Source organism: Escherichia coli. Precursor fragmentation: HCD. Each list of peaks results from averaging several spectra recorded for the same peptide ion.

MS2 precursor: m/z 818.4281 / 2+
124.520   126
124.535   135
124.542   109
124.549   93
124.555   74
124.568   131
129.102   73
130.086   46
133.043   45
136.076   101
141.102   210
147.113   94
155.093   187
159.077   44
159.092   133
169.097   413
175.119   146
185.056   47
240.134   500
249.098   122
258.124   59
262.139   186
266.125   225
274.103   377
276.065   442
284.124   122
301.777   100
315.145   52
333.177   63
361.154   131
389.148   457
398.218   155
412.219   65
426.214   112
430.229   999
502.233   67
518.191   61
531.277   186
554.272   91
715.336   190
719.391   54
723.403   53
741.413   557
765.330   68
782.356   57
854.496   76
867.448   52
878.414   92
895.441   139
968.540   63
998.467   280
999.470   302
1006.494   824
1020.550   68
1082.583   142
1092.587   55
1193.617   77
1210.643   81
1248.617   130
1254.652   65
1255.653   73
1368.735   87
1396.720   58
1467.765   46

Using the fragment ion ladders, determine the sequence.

The 2+ precursor at m/z 818.4281 corresponds to a neutral mass of 1634.842 Da.

y series read C-terminus first; origin at water plus a proton (19.018):
y1 147.113: +128.095 = K
y2 262.139: +115.026 = D
y3 333.177: +71.038 = A
y4 430.229: +97.052 = P
y5 531.277: +101.048 = T
y7 741.413: +210.136 = a gap, perhaps L/I + P
y8 854.496: +113.083 = L/I
y9 968.540: +114.044 = N
y10 1082.583: +114.043 = N
y11 1210.643: +128.060 = Q
y12 1396.720: +186.077 = W
y13 1467.765: +71.045 = A
Whole peptide (MH+) minus the last y ion: 168.08 = a gap, perhaps A + P

The b ladder begins at 1.007 (a proton) and is read from the N-terminus:
b2 169.097: +168.090 = a gap, perhaps A + P
b3 240.134: +71.037 = A
b4 426.214: +186.080 = W
b5 554.272: +128.058 = Q
b7 782.356: +228.084 = a gap, perhaps M + P, or N + N
b8 895.441: +113.085 = L/I

Combined: [168.090 Da]AWQNNL[210.136 Da]TPADK. These steps give only the mass of each gap. L is written for L/I.

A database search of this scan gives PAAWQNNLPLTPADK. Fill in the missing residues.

Gap 168.090 -> PA (168.090)
Gap 210.136 -> PL (210.137)
Peptide mass: 1634.842 Da (calculated).

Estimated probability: 99%
Annotation: 147.113 = y1 | 262.139 = y2 | 333.177 = y3 | 430.229 = y4 | 531.277 = y5 | 741.413 = y7 | 854.496 = y8 | 968.540 = y9 | 1082.583 = y10 | 1210.643 = y11 | 1396.720 = y12 | 1467.765 = y13 | 169.097 = b2 | 240.134 = b3 | 426.214 = b4 | 554.272 = b5 | 782.356 = b7 | 895.441 = b8 | 129.102 = y1-H2O | 130.086 = y1-NH3 | 412.219 = y4-H2O | 723.403 = y7-H2O | 1193.617 = y11-NH3 | 765.330 = b7-NH3 | 878.414 = b8-NH3 | 141.102 = a2 | 398.218 = a4 | 867.448 = a8 | 258.124 = internal AW | 284.124 = internal PAD | 315.145 = internal WQ | 159.092 = immonium W